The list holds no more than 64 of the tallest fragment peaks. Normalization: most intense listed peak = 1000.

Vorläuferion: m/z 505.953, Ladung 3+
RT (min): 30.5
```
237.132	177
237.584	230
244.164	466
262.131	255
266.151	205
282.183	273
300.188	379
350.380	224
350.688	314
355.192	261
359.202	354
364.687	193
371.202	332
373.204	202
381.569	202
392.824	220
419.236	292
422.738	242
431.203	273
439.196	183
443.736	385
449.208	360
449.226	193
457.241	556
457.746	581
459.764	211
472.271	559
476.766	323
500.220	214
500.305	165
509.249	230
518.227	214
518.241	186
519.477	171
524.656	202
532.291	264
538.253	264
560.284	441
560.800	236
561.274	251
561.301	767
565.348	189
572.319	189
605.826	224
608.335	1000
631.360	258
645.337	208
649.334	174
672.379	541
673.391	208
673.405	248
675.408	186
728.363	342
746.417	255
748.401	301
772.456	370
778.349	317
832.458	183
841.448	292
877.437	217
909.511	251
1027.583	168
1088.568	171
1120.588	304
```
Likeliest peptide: [+57.0215]-KPLPDHVSIVEPK
Confidence in the match: 45%
Other possibilities: none
Observed mass: 1514.837 Da
Peak assignments: {"y2": 244.164, "y3": 373.204, "y4": 472.271, "y6": 672.379, "y10": 1120.588, "y10++": 560.800, "b5": 608.335, "b7++": 422.738, "b10++": 572.319, "y3-H2O": 355.192, "b2-NH3": 266.151, "b6-NH3": 728.363, "b6-NH3++": 364.687, "b8-H2O++": 457.241, "b8-NH3++": 457.746, "internal VSI": 300.188, "internal PDHV": 449.208}

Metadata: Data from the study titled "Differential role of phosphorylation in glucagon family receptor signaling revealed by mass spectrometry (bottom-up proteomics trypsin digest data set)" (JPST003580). Taxonomy: Homo sapiens. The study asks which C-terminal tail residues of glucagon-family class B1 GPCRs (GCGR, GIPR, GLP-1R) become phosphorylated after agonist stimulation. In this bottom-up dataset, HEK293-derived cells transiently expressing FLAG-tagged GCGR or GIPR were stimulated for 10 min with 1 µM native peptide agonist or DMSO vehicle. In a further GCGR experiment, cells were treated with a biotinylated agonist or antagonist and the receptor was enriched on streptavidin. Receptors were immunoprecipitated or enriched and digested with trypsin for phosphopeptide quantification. Experimental condition: strain: FreeStyle 293-F; material: cells; treatment: glucagon (1-29); dose: 1 µM; time: 10 min. Proteolysis: trypsin.